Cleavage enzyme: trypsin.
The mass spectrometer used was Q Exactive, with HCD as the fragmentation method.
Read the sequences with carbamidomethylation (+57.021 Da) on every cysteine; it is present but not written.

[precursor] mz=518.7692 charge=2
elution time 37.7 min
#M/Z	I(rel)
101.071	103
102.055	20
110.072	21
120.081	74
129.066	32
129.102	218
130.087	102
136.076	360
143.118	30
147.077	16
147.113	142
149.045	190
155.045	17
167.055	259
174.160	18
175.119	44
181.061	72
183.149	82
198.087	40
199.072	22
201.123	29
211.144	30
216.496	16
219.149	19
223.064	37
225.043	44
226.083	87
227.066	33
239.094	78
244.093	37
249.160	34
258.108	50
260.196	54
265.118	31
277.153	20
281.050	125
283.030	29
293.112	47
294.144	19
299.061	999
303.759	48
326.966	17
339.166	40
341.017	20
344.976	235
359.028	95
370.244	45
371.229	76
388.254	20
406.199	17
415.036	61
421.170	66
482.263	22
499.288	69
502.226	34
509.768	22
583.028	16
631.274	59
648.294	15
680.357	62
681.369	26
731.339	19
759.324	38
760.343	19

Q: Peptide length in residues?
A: Number of residues: 8.

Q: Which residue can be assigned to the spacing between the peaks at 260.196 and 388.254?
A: It works out to 128.058, which fits glutamine (Q) (residue mass 128.059).

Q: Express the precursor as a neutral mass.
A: 1035.524 Da; that is (m/z − 1.00728) times 2.

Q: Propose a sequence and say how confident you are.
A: {"QDLYEQLK": "99%"}

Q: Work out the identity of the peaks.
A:
a1 101.07
immonium E 102.06
y1-18 129.10
y1-17 130.09
immonium Y 136.08
y1 147.11
b2-18 226.08
b2-17 227.07
b2 244.09
y2 260.20
b3-18 339.17
y3-18 370.24
y3-17 371.23
y3 388.25
internal YEQ 421.17
y4-18 499.29
b4-18 502.23
prec-18^2 509.77
b5-18 631.27
y5 680.36
b6-18 759.32

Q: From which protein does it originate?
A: 26S proteasome non-ATPase regulatory subunit 1 (Rpn2, Q9V3P6), residues 506 to 513.